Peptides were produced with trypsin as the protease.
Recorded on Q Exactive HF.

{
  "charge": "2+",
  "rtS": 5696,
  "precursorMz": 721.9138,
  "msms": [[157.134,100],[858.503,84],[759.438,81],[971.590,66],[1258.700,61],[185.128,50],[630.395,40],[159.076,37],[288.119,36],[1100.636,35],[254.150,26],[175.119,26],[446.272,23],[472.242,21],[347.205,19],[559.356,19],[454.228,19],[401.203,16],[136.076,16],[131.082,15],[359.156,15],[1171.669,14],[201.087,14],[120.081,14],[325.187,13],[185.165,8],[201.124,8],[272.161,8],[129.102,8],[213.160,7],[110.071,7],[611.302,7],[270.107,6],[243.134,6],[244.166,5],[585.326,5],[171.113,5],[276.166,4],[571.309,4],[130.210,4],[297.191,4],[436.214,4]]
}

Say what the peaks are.
- y1, 175.119
- y2, 276.166
- y3, 347.205
- y4, 446.272
- y5, 559.356
- y6, 630.395
- y7, 759.438
- y8, 858.503
- y9, 971.590
- y10, 1100.636
- y11, 1171.669
- y12, 1258.700
- b2, 185.128
- b3, 272.161
- b5, 472.242
- b6, 585.326
- b3-H2O, 254.150
- b4-H2O, 325.187
- b5-H2O, 454.228
- a2, 157.134
- a3, 244.166
- internal-SA-CO, 131.082
- internal-SA, 159.076
- internal-VA, 171.113
- internal-LV-CO, 185.165
- internal-AE, 201.087
- internal-IS, 201.124
- internal-LV, 213.160
- internal-EL, 243.134
- internal-SAE-H2O, 270.107
- internal-SAE, 288.119
- internal-ISAE, 401.203

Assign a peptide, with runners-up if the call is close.
AISAELVEAIVATR - 99%